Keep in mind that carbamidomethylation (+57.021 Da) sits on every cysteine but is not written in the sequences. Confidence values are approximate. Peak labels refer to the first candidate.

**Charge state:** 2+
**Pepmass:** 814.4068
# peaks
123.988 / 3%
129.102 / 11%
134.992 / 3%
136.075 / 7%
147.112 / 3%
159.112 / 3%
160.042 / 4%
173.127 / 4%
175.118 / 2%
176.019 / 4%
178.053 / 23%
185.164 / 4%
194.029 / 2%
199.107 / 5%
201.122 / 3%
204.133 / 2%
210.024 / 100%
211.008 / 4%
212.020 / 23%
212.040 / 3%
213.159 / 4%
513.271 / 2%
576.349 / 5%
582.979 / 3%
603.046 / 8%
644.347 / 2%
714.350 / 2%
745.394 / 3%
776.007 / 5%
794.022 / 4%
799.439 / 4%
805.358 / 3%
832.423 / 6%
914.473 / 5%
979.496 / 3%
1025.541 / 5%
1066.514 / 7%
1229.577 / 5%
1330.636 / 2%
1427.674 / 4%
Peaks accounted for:
immonium Y	136.08
a2+	173.13
y1+	175.12
b2+	201.12
y6+	644.35
y13++	714.35
y7+	745.39
y8+	832.42
y9+	979.50
y10+	1066.51
y11+	1229.58
y12+	1330.64
y13+	1427.67
Call: TVPTYSFSTGNQIGR
P(correct): 0.99
Elemental formula: C71H110N20O24; Calculated monoisotopic mass: 1626.8002 Da; Error: -0.7 ppm; Matched intensity: 17%; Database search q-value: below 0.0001; Neutral mass: 1626.799 Da; Order taken from the database: T1-V2, G10-G14

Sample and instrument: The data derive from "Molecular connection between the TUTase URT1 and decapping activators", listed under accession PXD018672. The sample was sourced from Arabidopsis thaliana. Enzyme used for proteolysis: trypsin.